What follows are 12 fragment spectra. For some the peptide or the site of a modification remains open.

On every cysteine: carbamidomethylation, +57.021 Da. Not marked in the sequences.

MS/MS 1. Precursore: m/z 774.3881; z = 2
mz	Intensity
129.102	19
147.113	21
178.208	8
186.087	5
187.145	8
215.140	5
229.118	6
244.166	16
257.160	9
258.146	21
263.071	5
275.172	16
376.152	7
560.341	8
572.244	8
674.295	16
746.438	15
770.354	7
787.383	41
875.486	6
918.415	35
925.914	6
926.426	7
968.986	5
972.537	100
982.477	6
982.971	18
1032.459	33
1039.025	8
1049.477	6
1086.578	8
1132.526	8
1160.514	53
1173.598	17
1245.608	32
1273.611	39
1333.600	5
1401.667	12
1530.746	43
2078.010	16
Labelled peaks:
ion	m/z
y1	147.11
y2	275.17
b5	674.30
b6	787.38
b7	918.42
b8	1032.46
b9	1160.51
b10	1273.61
b11	1401.67
y1-H2O	129.10
y2-H2O	257.16
y2-NH3	258.15
y10-H2O	1245.61
b6-NH3	770.35
b9-NH3++	572.24
a9	1132.53
Peptide matches:
1. QRMEELMNQLQK (98%)
Modifications: none

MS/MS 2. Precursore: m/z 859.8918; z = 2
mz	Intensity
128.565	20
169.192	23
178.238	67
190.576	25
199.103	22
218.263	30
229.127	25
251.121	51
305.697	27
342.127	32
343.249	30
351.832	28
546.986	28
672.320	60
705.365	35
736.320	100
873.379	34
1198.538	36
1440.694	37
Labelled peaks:
ion	m/z
y6	736.32
y7	873.38
y11++	672.32
y12	1440.69
a2	251.12
int. PED	342.13
Peptide matches:
1. MFPEDLLHPTEDM[+15.9949]K (90%)
Modifications: oxidation on M13

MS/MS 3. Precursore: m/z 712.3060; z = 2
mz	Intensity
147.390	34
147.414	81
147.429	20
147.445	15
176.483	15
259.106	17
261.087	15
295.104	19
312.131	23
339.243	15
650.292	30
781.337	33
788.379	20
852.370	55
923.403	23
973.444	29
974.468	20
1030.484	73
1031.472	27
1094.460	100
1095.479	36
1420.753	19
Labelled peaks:
ion	m/z
y5	650.29
y6	781.34
y7	852.37
y8	923.40
y11	1094.46
b4	259.11
b5-H2O	312.13
Peptide matches:
1. GGGSAGGGAAMAEM[+15.9949]QR (90%)
Modifications: oxidation on M14

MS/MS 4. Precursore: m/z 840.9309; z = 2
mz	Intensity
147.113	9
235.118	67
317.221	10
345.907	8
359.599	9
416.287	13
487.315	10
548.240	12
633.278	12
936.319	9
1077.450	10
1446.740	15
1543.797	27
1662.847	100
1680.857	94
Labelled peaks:
ion	m/z
y1	147.11
y3	317.22
y4	416.29
y16	1446.74
y17	1543.80
b2	235.12
b12++	548.24
b12-H2O	1077.45
p	1680.86
Peptide matches:
1. HPGTSDDTAAAAVAVGLK (90%)
Modifications: none

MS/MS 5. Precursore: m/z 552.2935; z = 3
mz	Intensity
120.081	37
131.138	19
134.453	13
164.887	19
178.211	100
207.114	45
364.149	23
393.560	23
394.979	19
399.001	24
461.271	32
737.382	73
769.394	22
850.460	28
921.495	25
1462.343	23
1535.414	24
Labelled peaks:
ion	m/z
y4	461.27
y6	737.38
y7	850.46
y8	921.50
b3	364.15
a2	207.11
immonium F	120.08
Peptide matches:
1. SFELASVAIFESLNK (90%)
Modifications: none

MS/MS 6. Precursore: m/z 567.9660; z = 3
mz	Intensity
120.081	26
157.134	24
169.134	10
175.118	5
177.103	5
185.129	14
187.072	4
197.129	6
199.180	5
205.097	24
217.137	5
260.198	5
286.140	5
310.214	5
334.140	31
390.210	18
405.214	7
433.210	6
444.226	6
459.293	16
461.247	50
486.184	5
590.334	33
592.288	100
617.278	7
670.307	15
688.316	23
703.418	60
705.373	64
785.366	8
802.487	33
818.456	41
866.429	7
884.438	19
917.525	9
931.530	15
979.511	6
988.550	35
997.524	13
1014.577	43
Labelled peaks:
ion	m/z
y1	175.12
y3	390.21
y4	461.25
y5	592.29
y6	705.37
y7	818.46
y8	917.53
y9	1014.58
b2	185.13
b6	617.28
b7	688.32
b8	785.37
b9	884.44
b10	997.52
b7-H2O	670.31
b9-H2O	866.43
b10-H2O	979.51
a2	157.13
int. PV-CO	169.13
int. PV	197.13
int. PVL	310.21
Peptide matches:
1. ALESDTAPVLIMATNR (99%)
Modifications: none

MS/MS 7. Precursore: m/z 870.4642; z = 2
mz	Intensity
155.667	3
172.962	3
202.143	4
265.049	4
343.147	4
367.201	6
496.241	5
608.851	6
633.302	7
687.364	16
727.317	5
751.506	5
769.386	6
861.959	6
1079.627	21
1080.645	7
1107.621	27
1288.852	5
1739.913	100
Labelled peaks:
ion	m/z
y3	367.20
y4	496.24
y5	633.30
b10	1107.62
b12++	687.36
a10	1079.63
p-NH3++	861.96
p	1739.91
Peptide matches:
1. RLNLPSQQAVHEYGK (60%)

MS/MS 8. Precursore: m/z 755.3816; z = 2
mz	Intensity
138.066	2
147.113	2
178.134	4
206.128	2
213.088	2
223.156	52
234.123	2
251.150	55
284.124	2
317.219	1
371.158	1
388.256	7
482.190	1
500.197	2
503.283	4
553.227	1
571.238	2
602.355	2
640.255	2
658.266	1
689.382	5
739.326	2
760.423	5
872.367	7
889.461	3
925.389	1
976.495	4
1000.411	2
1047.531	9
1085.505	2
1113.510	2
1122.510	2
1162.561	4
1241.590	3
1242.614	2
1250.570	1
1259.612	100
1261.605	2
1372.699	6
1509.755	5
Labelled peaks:
ion	m/z
y1	147.11
y3	317.22
y4	388.26
y5	503.28
y6	602.36
y7	689.38
y8	760.42
y9	889.46
y10	976.50
y11	1047.53
y12	1162.56
y13	1259.61
y14	1372.70
b2	251.15
b11	1122.51
b13	1250.57
a2	223.16
p	1509.76
int. PD	213.09
int. PDA	284.12
int. PDAS	371.16
int. PDASE	500.20
int. PDASEA	571.24
Peptide matches:
1. HLPDASEASVDAGLK (99%)
Modifications: none

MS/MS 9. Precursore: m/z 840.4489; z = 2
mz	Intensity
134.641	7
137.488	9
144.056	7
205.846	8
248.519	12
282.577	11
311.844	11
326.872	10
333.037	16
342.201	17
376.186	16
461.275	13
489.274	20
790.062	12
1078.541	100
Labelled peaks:
ion	m/z
y10	1078.54
b3	342.20
b4	489.27
a4	461.28
int. LDF	376.19
Peptide matches:
1. ILDFIPSFDSVADLK (60%)

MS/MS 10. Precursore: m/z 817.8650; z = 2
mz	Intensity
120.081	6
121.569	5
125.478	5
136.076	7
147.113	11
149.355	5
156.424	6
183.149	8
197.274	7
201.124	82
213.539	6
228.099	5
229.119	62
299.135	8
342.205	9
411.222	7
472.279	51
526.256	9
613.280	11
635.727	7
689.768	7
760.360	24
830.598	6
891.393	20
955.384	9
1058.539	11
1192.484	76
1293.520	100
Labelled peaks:
ion	m/z
y1	147.11
y3	411.22
y4	526.26
y5	613.28
y6	760.36
y7	891.39
y10	1192.48
y11	1293.52
b2	229.12
b3	342.21
a2	201.12
immonium F	120.08
immonium Y	136.08
Peptide matches:
1. DIITGDEMFSDTYK (99%)
Modifications: none

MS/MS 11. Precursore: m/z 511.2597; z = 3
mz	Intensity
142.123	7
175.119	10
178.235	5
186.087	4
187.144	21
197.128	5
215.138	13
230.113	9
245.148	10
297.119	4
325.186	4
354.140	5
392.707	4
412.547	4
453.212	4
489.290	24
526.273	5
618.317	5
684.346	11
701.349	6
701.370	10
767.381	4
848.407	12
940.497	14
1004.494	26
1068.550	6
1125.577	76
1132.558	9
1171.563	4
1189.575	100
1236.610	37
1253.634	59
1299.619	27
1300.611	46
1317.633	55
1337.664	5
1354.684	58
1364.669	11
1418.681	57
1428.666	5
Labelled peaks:
ion	m/z
y1	175.12
y4	489.29
y4++	245.15
y6	701.37
y7	848.41
y9	1004.49
y10	1132.56
y11	1189.58
y12	1317.63
y13	1418.68
b2	215.14
y6-NH3	684.35
y9-CH4SO	940.50
y10-CH4SO	1068.55
y11-CH4SO	1125.58
y11-H2O	1171.56
y12-CH4SO	1253.63
y12-H2O	1299.62
y12-NH3	1300.61
y13-CH4SO	1354.68
b2-H2O	197.13
b3-H2O	325.19
a2	187.14
int. QG	186.09
int. TQ	230.11
Peptide matches:
1. ITQGQGVM[+15.9949]PDGTRR (99%)
Modifications: oxidation on M8

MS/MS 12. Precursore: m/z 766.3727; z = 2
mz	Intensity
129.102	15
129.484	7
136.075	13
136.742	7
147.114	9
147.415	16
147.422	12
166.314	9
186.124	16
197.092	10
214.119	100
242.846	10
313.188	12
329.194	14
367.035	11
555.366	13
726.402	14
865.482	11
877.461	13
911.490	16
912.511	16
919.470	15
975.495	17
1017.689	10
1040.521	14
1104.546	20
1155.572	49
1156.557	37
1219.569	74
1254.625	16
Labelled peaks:
ion	m/z
y3	329.19
y5	555.37
y9	975.50
y10	1104.55
y11	1219.57
b2	214.12
b3	313.19
y11-CH4SO	1155.57
b2-NH3	197.09
a2	186.12
Peptide matches:
1. VNVDEGM[+15.9949]TDLLGPR (90%)
Modifications: oxidation on M7

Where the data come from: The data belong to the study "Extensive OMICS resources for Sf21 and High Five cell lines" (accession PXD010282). Species listed for the study: Spodoptera frugiperda and Trichoplusia ni. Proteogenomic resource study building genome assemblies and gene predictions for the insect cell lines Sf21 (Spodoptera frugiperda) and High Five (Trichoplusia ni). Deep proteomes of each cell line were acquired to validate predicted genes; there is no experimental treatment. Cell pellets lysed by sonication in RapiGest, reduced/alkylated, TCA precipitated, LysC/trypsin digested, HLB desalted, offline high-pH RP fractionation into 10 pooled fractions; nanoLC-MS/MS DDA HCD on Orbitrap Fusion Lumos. The digest was prepared with trypsin. Peaks come from MaxQuant's processed lists, in which most multiply charged fragments are given as 1+.